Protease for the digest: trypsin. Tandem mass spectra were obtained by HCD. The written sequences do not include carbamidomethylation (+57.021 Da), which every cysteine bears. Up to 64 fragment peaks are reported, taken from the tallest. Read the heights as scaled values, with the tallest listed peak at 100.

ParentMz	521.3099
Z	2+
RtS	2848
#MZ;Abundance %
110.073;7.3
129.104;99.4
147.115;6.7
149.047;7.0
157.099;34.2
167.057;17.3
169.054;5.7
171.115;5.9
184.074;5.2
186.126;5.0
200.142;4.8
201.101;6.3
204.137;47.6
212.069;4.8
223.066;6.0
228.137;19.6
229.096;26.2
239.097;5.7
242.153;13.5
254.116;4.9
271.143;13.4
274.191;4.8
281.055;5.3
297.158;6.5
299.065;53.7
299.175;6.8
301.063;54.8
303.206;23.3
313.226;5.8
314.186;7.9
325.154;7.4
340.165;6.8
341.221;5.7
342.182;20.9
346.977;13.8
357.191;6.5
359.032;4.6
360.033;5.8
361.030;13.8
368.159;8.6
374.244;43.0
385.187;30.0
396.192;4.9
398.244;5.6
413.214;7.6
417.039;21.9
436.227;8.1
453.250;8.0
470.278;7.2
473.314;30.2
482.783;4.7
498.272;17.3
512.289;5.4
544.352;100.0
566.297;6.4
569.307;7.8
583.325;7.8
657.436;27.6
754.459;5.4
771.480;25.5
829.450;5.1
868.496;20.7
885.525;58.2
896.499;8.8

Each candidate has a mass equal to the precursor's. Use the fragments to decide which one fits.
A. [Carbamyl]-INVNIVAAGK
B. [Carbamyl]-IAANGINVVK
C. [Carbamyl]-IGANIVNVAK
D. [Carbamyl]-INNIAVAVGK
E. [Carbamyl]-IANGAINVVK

Candidate D. Matched b and y ions stand at 6 for A, 7 for B, 4 for C, 14 for D and 6 for E.

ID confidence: almost certain
What each peak is: 147.12 (y1 +K), 204.14 (y2 +G), 303.21 (y3 +V), 374.24 (y4 +A), 473.31 (y5 +V), 544.35 (y6 +A), 657.44 (y7 +I), 771.48 (y8 +N), 885.53 (y9 +N), 157.10 (b1 +[Carbamyl]-I), 271.14 (b2 +N), 385.19 (b3 +N), 498.27 (b4 +I), 569.31 (b5 +A), 186.13 (y2-H2O), 754.46 (y8-NH3), 868.50 (y9-NH3), 254.12 (b2-NH3), 368.16 (b3-NH3), 129.10 (a1), 357.19 (a3), 470.28 (a4), 171.12 (internal AV), 200.14 (internal NI-CO), 201.10 (internal NN-CO), 228.14 (internal NI), 229.10 (internal NN), 242.15 (internal AVA), 299.18 (internal NIA), 341.22 (internal AVAV), 342.18 (internal NNI), 398.24 (internal NIAV)